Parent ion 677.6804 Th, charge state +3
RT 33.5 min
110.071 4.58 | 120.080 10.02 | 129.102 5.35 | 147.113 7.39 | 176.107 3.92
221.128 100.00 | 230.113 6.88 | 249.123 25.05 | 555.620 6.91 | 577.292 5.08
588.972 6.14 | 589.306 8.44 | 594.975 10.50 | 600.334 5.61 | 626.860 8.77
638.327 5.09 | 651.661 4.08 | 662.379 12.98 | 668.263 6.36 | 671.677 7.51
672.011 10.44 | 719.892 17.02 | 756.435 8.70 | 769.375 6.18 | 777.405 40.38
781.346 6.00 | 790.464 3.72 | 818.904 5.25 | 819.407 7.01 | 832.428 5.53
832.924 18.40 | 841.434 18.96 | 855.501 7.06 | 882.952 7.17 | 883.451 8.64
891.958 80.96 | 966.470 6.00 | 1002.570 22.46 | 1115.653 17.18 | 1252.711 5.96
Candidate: TFTQDDAHLFVRPEQVK, probability 99%
PTMs: none | Calculated mass: 2030.0221 Da | Intensity explained: 86% | Protein: Threonine--tRNA ligase (thrS, A0A0S3UHV0) | Residues: 383-399 | Observed mass: 2030.019 Da
Marked peaks: 110.071 immonium H, 120.080 immonium F, 129.102 y1-H2O, 147.113 y1, 221.128 a2, 230.113 TQ internal, 249.123 b2, 594.975 y15+++, 600.334 y5, 626.860 y10++, 662.379 y11++, 671.677 precursor-H2O+++, 672.011 precursor-H2O+++ 13C, 719.892 y12++, 756.435 y6, 777.405 y13++, 832.428 y14-H2O++, 832.924 y14-NH3++, 841.434 y14++, 855.501 y7, 882.952 y15-H2O++, 883.451 y15-NH3++, 891.958 y15++, 1002.570 y8, 1115.653 y9, 1252.711 y10

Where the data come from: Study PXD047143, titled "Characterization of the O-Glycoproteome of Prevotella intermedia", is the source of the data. Source species: Prevotella intermedia ATCC 25611 = DSM 20706. The sample: strain: ATCC 25611. The protease here was trypsin. The mass spectrometer used for acquisition was Orbitrap Fusion Lumos.